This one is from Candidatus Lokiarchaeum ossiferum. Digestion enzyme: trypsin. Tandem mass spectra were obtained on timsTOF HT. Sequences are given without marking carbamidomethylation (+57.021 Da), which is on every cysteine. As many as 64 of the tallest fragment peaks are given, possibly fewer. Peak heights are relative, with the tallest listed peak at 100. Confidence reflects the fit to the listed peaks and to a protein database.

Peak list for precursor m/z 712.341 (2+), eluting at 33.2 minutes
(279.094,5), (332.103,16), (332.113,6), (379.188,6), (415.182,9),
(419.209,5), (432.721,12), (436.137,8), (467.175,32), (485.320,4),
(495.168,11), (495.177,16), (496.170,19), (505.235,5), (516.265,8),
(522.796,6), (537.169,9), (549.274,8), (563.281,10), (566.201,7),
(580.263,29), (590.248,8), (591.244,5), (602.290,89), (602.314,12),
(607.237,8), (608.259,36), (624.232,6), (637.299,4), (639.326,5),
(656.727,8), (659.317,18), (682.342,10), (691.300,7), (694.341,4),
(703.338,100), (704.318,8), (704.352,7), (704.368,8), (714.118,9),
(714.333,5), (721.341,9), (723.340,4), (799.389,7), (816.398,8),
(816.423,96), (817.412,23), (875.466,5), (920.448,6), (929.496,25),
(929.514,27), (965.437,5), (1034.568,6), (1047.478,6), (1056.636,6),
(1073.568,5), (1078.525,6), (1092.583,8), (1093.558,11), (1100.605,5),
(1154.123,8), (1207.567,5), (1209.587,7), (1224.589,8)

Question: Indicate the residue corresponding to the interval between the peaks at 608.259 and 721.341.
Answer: Gap: 113.082 | Match: leucine or isoleucine (L/I) | Residue mass: 113.084

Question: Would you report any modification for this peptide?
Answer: Negative.

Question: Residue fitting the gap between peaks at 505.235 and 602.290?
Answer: For a gap of 97.055, the match is proline (P), with residue mass 97.053.

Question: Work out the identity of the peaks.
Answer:
505.24 y4
602.29 y5 +P
703.34 y6 +T
816.42 y7 +I
929.50 y8 +I
1092.58 y9 +Y
332.11 b3 +SED
495.17 b4 +Y
608.26 b5 +I
721.34 b6 +I
1047.48 b9 +TPQ
799.39 y7-17
590.25 b5-18
467.18 a4
580.26 a5

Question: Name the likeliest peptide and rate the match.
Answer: SEDYIITPQSDR 99%

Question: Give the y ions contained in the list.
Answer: y4, y5, y6, y7, y8 and y9.

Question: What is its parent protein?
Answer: Formate dehydrogenase subunit beta (NEF87_000179, A0ABY6HMU2), residues 197 to 208.